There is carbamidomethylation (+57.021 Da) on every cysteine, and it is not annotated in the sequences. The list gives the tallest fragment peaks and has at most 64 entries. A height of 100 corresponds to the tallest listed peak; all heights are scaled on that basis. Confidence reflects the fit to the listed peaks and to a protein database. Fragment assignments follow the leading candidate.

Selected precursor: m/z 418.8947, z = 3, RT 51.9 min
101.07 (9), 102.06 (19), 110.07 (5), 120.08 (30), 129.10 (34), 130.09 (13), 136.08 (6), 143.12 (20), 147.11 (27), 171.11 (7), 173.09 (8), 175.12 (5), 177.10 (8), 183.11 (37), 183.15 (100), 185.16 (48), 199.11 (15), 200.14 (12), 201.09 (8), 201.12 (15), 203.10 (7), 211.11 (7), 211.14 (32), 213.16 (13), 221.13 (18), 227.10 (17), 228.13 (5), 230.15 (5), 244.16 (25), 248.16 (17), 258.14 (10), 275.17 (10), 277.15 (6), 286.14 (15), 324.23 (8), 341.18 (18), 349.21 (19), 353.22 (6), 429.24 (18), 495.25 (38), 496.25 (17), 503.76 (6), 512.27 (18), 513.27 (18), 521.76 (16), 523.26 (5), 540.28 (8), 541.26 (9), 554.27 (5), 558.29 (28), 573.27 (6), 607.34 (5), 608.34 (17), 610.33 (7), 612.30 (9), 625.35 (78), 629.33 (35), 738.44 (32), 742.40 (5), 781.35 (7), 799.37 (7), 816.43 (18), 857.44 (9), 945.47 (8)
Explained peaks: 102.06 [immonium E], 129.10 [y1-H2O], 130.09 [y1-NH3], 147.11 [y1], 185.16 [a2], 213.16 [b2], 244.16 [y2], 521.76 [y8 2+], 816.43 [y6], 945.47 [y7]
Peptide matches:
- IVPEWEKEPK (confidence 0.98)
Formula: C59H91N13O17 | Share of listed intensity explained: 20% | Precursor neutral mass: 1253.662 Da | Order taken from the database: I1-V2, W5-E8
Likely interfering peptide: PILYTTK, 2+, precursor 418.25. Ions: 211.14 [b2], 248.16 [y2], 324.23 [b3], 349.21 [y3], 512.27 [y4], 625.35 [y5], 738.44 [y6]

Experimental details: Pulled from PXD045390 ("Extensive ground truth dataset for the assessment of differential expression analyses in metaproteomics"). Digest: trypsin. Mass spectrometer: Orbitrap Exploris 480. Fragmentation method: HCD.